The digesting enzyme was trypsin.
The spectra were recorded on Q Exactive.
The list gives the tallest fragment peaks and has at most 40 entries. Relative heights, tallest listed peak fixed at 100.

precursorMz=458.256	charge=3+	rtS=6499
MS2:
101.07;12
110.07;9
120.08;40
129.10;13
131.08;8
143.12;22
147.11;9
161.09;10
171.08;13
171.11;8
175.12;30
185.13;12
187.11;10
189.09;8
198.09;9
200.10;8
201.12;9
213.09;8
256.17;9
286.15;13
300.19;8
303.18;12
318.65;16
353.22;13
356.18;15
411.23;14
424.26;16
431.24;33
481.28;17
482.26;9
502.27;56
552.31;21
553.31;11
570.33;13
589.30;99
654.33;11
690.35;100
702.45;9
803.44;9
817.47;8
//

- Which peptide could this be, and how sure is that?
  QSVLAAITSAQQR
Certainty: 99%

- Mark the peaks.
  m/z 101.07: a1
m/z 161.09: internal TS-CO
m/z 171.08: internal TS-H2O
m/z 175.12: y1
m/z 185.13: internal LA
m/z 187.11: internal SV
m/z 189.09: internal TS
m/z 198.09: b2-H2O
m/z 200.10: internal AQ
m/z 256.17: internal LAA
m/z 286.15: y2-NH3
m/z 300.19: internal SVL
m/z 303.18: y2
m/z 411.23: b4-NH3
m/z 431.24: y3
m/z 481.28: b5-H2O
m/z 482.26: b5-NH3
m/z 502.27: y4
m/z 552.31: b6-H2O
m/z 570.33: b6
m/z 589.30: y5
m/z 690.35: y6
m/z 803.44: y7

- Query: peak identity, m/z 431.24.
  What appears at m/z 431.24 is y3, namely the last 3 residues (QQR), charge 1+.

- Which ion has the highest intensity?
  The peak at m/z 690.35 belongs to y6, i.e. the last 6 residues (TSAQQR), charge 1+.